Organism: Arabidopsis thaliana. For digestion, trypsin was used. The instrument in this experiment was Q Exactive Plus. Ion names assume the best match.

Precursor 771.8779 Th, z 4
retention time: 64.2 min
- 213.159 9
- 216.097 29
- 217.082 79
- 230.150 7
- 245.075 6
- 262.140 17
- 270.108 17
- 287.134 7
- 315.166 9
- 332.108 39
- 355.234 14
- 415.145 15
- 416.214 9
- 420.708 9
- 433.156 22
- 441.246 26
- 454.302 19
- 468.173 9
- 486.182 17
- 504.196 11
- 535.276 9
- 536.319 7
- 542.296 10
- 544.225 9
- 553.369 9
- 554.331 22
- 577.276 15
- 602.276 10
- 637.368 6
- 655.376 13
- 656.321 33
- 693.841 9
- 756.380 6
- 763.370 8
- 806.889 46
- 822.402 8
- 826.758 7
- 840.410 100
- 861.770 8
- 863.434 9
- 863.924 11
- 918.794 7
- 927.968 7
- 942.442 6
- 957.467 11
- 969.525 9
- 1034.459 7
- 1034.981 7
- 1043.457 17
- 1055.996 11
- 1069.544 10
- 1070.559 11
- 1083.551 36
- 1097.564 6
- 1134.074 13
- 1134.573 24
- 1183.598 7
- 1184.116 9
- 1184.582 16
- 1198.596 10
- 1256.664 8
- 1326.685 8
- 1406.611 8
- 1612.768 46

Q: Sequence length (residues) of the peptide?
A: It has 29 residues.

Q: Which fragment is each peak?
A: y2 262.140 | y6 656.321 | y8 840.410 | y8 2+ 420.708 | y10 1069.544 | y10 2+ 535.276 | y11 1184.582 | y13 2+ 693.841 | y15 1612.768 | y15 2+ 806.889 | y16 2+ 863.434 | y20 2+ 1083.551 | y21 2+ 1134.074 | y21 3+ 756.380 | y22 2+ 1183.598 | b2 217.082 | b3 332.108 | b4 433.156 | b5 504.196 | y8-H2O 822.402 | b4-H2O 415.145 | b5-H2O 486.182 | b18-NH3 2+ 942.442 | int SQ 216.097 | int TK 230.150 | int ED 245.075 | int ASQ 287.134 | int SQV 315.166 | int SQVT 416.214 | int PSQK 441.246 | int PETTD 544.225 | int PSQKI 554.331 | y21 2+ iso1 1134.573

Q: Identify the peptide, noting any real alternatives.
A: SEDTASQVTPSQKIPETTDTKPSPPAEDK 0.99

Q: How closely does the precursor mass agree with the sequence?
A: Taking 771.8768 as the calculated m/z, the error equals +1.4 ppm.

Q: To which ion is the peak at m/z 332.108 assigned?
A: The signal at m/z 332.108 corresponds to b3, namely the first 3 residues (SED), charge 1+.

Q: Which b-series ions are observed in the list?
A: b2, b3, b4 and b5.